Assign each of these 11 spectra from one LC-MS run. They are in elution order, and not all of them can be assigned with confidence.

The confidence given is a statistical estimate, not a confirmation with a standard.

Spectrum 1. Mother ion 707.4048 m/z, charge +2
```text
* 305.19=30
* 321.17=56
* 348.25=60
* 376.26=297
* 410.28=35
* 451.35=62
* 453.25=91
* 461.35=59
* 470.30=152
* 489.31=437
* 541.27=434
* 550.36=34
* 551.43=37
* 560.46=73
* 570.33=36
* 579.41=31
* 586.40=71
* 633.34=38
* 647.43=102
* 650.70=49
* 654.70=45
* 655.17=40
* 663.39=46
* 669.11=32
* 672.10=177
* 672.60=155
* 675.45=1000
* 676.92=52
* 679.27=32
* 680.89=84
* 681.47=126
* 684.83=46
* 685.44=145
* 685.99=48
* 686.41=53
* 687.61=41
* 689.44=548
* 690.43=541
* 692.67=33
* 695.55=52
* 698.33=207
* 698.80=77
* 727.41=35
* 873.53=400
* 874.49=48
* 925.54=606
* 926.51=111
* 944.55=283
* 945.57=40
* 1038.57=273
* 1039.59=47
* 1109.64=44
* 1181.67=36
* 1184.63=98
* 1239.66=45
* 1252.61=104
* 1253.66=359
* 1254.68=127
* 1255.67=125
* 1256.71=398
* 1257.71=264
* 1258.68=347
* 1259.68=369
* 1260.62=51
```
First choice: (+304.21)-ALPTGEAPPTR
Posterior probability: 0.99
Not ruled out: none close
Mass error: +0.2 ppm | Protein: Polysaccharide chain length determinant N-terminal domain-containing protein (KY5_0164c, A0A291Q0S6) | Protein positions: 217-227 | Observed mass: 1412.795 Da | Cleavage: one end was not made by the enzyme
Annotation:
348.25,a1
376.26,b1
453.25,y4-17
461.35,a2
470.30,y4
489.31,b2
541.27,y5
586.40,b3
698.33,parent-18^2+
727.41,y7
873.53,b6
874.49,b6 isotope
925.54,y9
944.55,b7
945.57,b7 isotope
1038.57,y10
1039.59,y10 isotope
1239.66,b10

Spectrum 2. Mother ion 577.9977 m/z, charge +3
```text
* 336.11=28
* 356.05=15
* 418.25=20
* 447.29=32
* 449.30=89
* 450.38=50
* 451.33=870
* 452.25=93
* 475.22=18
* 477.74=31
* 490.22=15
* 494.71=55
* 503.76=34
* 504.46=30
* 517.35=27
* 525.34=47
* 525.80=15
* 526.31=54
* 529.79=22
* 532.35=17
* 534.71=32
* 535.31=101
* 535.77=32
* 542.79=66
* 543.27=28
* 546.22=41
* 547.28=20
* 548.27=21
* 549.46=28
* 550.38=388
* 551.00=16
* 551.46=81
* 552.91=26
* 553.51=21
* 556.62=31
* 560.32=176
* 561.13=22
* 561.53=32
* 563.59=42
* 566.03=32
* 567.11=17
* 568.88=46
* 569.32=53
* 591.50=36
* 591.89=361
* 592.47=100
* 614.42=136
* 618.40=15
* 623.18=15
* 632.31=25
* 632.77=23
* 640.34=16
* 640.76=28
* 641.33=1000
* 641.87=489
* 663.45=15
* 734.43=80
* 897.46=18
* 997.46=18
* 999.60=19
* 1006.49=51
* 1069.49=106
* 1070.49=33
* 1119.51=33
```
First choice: (+304.21)-AATGEYGDLVK(+304.21)
Posterior probability: 0.99
Not ruled out: none close
Mass error: +0.7 ppm | Observed mass: 1730.971 Da | Cleavage: one end was not made by the enzyme
Annotation:
447.29,b2
449.30,b6^2+
451.33,y1
452.25,y1 isotope
477.74,b7^2+
535.31,b8^2+
548.27,b3
550.38,y2
591.89,b9^2+
641.33,b10^2+
734.43,b5
897.46,b6
1069.49,b8
1070.49,b8 isotope

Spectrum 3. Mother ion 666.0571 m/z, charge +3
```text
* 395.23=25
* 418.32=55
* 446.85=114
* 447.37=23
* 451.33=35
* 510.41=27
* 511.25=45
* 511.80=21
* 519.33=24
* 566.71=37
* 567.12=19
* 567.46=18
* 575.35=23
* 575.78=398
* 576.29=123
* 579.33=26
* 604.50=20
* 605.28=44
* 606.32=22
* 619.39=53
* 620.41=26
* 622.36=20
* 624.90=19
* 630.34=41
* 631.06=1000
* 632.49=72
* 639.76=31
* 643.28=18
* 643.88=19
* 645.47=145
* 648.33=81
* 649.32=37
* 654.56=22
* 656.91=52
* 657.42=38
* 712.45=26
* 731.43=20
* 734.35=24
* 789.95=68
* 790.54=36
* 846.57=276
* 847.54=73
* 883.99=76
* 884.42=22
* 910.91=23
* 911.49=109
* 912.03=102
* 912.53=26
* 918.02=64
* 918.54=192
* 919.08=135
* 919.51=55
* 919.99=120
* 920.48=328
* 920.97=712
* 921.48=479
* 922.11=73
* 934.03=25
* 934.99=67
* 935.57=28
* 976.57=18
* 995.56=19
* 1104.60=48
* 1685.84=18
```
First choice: (+304.21)-ITIVDEEGK(+304.21)VER
Posterior probability: 0.99
Not ruled out: none close
Mass error: -0.1 ppm | Protein: Mannose-1-phosphate guanylyltransferase / Phosphomannomutase (KY5_1117c, A0A291Q3S1) | Protein positions: 143-154 | Observed mass: 1995.149 Da | Cleavage: one end was not made by the enzyme
Annotation:
418.32,b1
446.85,y5^2+
511.25,y6^2+
519.33,b2
575.78,y7^2+
632.49,b3
731.43,b4
789.95,y11^2+
846.57,b5
847.54,b5 isotope
911.49,b11^2+
1104.60,b7

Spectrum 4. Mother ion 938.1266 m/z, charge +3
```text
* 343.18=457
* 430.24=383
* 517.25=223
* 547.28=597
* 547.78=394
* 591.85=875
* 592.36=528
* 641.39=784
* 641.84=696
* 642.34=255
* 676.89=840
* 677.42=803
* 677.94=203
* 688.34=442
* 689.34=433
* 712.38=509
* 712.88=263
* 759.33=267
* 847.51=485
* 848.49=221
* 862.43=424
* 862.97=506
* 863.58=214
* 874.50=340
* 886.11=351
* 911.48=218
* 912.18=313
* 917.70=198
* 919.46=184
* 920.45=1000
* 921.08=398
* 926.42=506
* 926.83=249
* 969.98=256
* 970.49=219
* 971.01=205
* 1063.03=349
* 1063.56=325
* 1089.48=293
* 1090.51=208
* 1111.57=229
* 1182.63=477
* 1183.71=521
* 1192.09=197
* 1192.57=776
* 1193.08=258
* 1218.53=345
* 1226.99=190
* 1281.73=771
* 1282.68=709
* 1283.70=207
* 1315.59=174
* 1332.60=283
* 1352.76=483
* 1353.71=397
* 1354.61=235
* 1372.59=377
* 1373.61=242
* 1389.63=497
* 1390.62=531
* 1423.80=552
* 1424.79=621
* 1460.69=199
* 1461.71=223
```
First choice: (+304.21)-SIADGVTYAVAAGNENTN(+0.98)AGNSSPAR
Posterior probability: 0.95
Not ruled out: none close
Mass error: -0.6 ppm | Protein: Alkaline serine exoprotease A (KY5_1576, A0A291Q560) | Protein positions: 273-298 | Observed mass: 2811.358 Da
Annotation:
343.18,y3
430.24,y4
517.25,y5
688.34,y7
759.33,y8
847.51,b6
848.49,b6 isotope
862.43,b15^2+
874.50,y9
919.46,b16^2+
969.98,b17^2+
1063.03,b19^2+
1089.48,y11
1090.51,y11 isotope
1111.57,b8
1182.63,b9
1192.09,b22^2+
1218.53,y12
1281.73,b10
1282.68,b10 isotope
1315.59,y13-17
1332.60,y13
1352.76,b11
1353.71,b11 isotope
1389.63,y14
1390.62,y14 isotope
1423.80,b12
1460.69,y15
1461.71,y15 isotope

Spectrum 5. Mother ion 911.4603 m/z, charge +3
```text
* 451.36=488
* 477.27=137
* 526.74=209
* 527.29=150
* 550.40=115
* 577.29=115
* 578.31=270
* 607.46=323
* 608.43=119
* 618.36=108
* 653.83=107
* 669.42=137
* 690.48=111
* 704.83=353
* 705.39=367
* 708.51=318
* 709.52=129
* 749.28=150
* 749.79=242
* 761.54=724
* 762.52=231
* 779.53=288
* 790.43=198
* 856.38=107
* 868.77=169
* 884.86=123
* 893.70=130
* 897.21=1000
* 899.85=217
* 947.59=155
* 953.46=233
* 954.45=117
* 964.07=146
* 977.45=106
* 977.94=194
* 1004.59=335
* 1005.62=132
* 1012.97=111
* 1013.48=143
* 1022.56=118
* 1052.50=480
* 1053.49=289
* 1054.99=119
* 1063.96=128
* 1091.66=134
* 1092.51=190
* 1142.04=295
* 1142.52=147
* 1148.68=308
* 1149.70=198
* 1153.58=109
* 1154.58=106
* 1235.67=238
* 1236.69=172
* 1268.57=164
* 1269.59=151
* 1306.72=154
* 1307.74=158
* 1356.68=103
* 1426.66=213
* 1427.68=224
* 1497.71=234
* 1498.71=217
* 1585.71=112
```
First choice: no confident match
Observed mass: 2731.359 Da

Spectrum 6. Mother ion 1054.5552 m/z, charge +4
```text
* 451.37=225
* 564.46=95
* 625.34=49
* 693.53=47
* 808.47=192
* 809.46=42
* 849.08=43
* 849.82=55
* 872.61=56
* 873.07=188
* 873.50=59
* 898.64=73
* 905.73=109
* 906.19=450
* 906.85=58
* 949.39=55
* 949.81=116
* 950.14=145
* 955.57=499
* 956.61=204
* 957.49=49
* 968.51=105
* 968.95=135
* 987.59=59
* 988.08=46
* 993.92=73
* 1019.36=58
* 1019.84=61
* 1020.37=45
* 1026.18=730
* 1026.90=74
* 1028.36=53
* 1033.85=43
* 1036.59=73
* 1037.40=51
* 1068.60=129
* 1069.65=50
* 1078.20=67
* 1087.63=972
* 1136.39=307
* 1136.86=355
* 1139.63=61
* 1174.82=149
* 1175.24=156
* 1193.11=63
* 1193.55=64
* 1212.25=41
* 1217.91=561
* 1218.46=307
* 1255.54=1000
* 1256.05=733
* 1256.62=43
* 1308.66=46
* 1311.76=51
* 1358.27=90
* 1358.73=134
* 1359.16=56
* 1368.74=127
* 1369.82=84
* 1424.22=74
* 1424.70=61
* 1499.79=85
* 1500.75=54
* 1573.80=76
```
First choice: (+304.21)-RK(+304.21)PSGDYQVGVC(+57.02)TNTLC(+57.02)AVMGGDAIFDELK(+304.21) selected as M+1
Posterior probability: 0.98
Not ruled out: none close
Protein: NADH-quinone oxidoreductase subunit E (KY5_4711, A0A291QDF1) | Protein positions: 95-124 | Observed mass: 4214.192 Da (M+1 peak)
Annotation:
451.37,y1
564.46,y2
625.34,b6^2+
693.53,y3
808.47,y4
809.46,y4 isotope
873.07,b18^3+
898.64,b11^2+
906.19,b19^3+
949.81,b20^3+
955.57,y5
956.61,y5 isotope
968.51,b21^3+
1026.18,b23^3+
1068.60,y6
1069.65,y6 isotope
1087.63,b25^3+
1136.86,b15^2+
1139.63,y7
1174.82,b27^3+
1193.11,b16^2+
1217.91,b28^3+
1255.54,b29^3+
1308.66,b18^2+
1311.76,y9
1358.27,b19^2+
1368.74,y10
1369.82,y10 isotope
1499.79,y11
1500.75,y11 isotope
1573.80,b24^2+

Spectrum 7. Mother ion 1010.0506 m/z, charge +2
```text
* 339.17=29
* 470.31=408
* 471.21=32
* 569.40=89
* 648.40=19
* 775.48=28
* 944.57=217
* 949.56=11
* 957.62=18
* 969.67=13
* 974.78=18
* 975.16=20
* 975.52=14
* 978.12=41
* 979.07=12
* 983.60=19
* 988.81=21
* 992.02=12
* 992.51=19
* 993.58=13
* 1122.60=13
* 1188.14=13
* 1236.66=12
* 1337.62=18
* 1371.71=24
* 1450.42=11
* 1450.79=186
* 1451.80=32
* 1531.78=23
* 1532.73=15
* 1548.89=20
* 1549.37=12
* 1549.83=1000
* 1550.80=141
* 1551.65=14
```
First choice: (+304.21)-GSGVSSDVENTIVPQLL
Posterior probability: 0.90
Not ruled out: none close
Mass error: +0.5 ppm | Protein: AAA ATPase forming ring-shaped complexes (arc, A0A291Q4L0) | Protein positions: 359-375 | Observed mass: 2018.087 Da | Cleavage: one end was not made by the enzyme
Annotation:
470.31,y4
471.21,y4 isotope
569.40,y5
975.52,b8-18
1122.60,b9
1236.66,b10
1337.62,b11
1450.79,b12
1451.80,b12 isotope
1531.78,b13-18
1549.83,b13
1550.80,b13 isotope

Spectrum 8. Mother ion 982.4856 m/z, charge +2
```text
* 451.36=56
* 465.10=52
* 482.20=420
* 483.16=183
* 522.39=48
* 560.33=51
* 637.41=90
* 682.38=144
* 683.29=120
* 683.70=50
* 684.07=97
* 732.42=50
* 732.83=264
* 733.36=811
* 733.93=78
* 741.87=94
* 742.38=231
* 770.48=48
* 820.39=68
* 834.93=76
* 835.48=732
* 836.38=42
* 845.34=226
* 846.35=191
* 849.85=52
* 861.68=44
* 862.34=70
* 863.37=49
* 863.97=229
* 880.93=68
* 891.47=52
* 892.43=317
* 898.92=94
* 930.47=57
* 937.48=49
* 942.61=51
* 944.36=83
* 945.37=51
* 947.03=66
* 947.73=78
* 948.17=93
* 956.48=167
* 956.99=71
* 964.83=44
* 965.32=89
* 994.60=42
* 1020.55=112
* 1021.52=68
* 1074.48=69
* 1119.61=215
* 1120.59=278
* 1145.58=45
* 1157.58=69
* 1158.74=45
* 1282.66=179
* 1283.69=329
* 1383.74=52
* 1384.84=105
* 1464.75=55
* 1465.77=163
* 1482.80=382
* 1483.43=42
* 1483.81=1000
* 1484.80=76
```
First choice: (+304.21)-TDADLAEVYTVWGGY
Posterior probability: 0.99
Not ruled out: none close
Mass error: +1.6 ppm | Observed mass: 1962.957 Da | Cleavage: one end was not made by the enzyme
Annotation:
482.20,y4
483.16,y4 isotope
682.38,y6
820.39,b5
845.34,y7
891.47,b6
944.36,y8
945.37,y8 isotope
1020.55,b7
1021.52,b7 isotope
1119.61,b8
1282.66,b9
1383.74,b10
1464.75,b11-18
1482.80,b11

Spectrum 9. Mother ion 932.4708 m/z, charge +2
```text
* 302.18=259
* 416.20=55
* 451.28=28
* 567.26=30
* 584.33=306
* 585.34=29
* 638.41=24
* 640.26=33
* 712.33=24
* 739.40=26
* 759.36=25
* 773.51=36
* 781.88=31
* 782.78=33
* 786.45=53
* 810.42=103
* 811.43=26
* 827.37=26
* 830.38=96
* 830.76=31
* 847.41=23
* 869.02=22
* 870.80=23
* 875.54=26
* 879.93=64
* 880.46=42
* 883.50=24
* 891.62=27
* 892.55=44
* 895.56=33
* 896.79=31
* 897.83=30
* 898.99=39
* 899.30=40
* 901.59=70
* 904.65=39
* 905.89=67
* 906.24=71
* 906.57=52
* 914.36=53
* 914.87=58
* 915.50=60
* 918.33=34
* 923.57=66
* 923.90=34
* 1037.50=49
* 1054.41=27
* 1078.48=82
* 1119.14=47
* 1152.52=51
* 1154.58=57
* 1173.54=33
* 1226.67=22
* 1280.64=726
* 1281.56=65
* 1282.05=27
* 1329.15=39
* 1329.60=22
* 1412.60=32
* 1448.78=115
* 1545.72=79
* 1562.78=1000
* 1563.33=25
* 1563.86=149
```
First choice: (+304.21)-FWTAINDQPANPW
Posterior probability: 0.99
Not ruled out: none close
Mass error: -0.3 ppm | Protein: Flagellar hook-length control protein FliK (KY5_7610, A0A291QM47) | Protein positions: 165-177 | Observed mass: 1862.927 Da | Cleavage: one end was not made by the enzyme
Annotation:
302.18,y2
416.20,y3
567.26,y5-17
584.33,y5
585.34,y5 isotope
638.41,b2
712.33,y6
739.40,b3
810.42,b4
811.43,b4 isotope
827.37,y7
895.56,a5
923.57,b5
1054.41,y9
1152.52,b7
1226.67,y11
1280.64,b8
1281.56,b8 isotope
1412.60,y12
1448.78,b10
1545.72,b11-17
1562.78,b11

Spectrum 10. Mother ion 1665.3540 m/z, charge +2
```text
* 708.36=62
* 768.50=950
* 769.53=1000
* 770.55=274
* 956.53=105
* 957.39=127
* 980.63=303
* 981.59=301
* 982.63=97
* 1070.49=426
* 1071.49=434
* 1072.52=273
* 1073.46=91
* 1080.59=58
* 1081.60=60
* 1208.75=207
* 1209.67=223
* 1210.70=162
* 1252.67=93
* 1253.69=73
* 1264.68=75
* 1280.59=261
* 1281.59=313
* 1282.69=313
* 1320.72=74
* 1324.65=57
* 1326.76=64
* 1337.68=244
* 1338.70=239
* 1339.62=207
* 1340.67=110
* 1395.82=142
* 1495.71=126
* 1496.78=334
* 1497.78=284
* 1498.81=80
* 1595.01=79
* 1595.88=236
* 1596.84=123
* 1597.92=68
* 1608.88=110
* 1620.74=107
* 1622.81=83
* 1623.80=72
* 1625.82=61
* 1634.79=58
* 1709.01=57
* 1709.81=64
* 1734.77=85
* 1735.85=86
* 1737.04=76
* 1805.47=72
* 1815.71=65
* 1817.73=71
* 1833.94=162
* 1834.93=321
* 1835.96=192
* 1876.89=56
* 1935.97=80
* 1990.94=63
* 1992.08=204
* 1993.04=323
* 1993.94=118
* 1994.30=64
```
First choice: (+304.21)-NC(+57.02)ETFNPLGPWLVTADEVPDPQ(+0.98)ALALR selected as M+1
Posterior probability: 0.85
Not ruled out: none close
Protein: 2-hydroxyhepta-2,4-diene-1,7-dioate isomerase (KY5_3012c, A0A291Q8A1) | Protein positions: 178-204 | Observed mass: 3328.693 Da (M+1 peak)
Annotation:
708.36,b3
769.53,y7
770.55,y7 isotope
956.53,b5
981.59,y9
982.63,y9 isotope
1070.49,b6
1080.59,y10
1081.60,y20^2+
1209.67,y11
1210.70,y11 isotope
1252.67,a8
1280.59,b8
1320.72,b9-17
1324.65,y12
1337.68,b9
1338.70,b9 isotope
1395.82,y13
1496.78,y14
1497.78,y14 isotope
1595.88,y15
1596.84,y15 isotope
1620.74,b11
1709.01,y16
1876.89,y17-18
1992.08,y18

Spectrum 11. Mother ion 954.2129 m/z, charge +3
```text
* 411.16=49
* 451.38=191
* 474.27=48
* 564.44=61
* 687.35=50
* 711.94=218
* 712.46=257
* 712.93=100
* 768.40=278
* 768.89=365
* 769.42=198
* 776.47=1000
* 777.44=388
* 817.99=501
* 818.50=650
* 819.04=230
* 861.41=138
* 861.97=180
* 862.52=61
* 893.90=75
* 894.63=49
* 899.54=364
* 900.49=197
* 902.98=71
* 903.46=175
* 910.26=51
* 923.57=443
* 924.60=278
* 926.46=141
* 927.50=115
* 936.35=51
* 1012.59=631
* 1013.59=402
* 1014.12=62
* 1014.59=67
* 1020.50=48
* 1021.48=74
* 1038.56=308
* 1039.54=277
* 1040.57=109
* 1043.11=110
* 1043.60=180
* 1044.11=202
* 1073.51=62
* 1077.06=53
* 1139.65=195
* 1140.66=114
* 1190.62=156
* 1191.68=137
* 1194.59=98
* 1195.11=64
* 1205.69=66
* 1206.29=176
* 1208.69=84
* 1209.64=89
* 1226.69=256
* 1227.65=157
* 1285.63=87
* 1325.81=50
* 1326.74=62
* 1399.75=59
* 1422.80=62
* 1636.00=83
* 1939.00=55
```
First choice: (+304.21)-N(-17.03)GVELVLPVDVLVSTDFPDLK(+304.21)
Posterior probability: 0.70
Not ruled out: none close
Observed mass: 2859.617 Da
Annotation:
451.38,y1
564.44,y2
687.35,b4
711.94,b11^2+
768.89,b12^2+
776.47,y4
777.44,y4 isotope
817.99,b13^2+
861.97,b14^2+
899.54,b6
900.49,b6 isotope
902.98,b15-18^2+
923.57,y5
924.60,y5 isotope
1012.59,b7
1013.59,b7 isotope
1020.50,y6-18
1021.48,y6-17
1038.56,y6
1043.11,b17^2+
1139.65,y7
1140.66,y7 isotope
1205.69,b20^2+
1208.69,b9
1209.64,y8-17
1226.69,y8
1227.65,y8 isotope
1325.81,y9
1422.80,b11

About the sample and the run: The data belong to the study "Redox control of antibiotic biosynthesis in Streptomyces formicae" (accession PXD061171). This one is from Streptomyces formicae. The protein sample was treated with trypsin for digestion. Fragmentation was carried out by CID, with Orbitrap Eclipse as the instrument. Fragment masses are of low resolution, good to about 0.5 m/z.